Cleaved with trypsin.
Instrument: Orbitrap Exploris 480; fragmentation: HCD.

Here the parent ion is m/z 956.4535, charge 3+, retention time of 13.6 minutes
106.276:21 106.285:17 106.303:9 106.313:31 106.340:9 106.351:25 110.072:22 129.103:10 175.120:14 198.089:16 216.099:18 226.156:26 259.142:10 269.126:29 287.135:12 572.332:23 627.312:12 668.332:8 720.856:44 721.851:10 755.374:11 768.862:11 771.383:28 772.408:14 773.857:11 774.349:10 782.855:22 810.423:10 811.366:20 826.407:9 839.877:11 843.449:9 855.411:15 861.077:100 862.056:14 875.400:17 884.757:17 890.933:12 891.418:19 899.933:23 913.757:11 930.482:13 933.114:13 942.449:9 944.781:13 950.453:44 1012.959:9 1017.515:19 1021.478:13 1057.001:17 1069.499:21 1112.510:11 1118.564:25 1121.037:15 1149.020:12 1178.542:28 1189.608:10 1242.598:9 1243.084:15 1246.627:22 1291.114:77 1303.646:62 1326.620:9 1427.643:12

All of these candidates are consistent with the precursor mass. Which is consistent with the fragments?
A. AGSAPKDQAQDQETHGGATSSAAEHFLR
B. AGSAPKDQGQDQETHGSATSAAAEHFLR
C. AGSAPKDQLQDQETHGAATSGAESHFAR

Option: A; peptide: AGSAPKDQAQDQETHGGATSSAAEHFLR. Matched b and y fragment ions: 32 for A, 15 for B and 11 for C.

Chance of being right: 0.99
Peak labels:
immonium H	110.072
y(1)	175.120
b(3)-H2O	198.089
b(3)	216.099
PK internal	226.156
a(4)	259.142
b(4)-H2O	269.126
b(4)	287.135
y(4)	572.332
b(7)	627.312
y(14)^2+	720.856
b(8)	755.374
y(15)^2+	771.383
y(6)	772.408
b(15)-H2O^2+	773.857
b(15)-NH3^2+	774.349
b(15)^2+	782.855
b(16)^2+	811.366
b(9)	826.407
b(17)^2+	839.877
y(7)	843.449
b(18)^2+	875.400
y(25)^3+	884.757
y(17)-H2O^2+	890.933
y(17)-NH3^2+	891.418
y(17)^2+	899.933
y(8)	930.482
precursor-H2O^3+	950.453
b(21)^2+	1012.959
y(9)	1017.515
y(19)^2+	1021.478
y(20)^2+	1057.001
b(11)	1069.499
y(21)-NH3^2+	1112.510
y(10)	1118.564
y(21)^2+	1121.037
y(22)^2+	1178.542
y(11)	1189.608
y(23)^2+	1242.598
y(12)	1246.627
y(24)^2+	1291.114
y(13)	1303.646
y(25)^2+	1326.620
b(14)	1427.643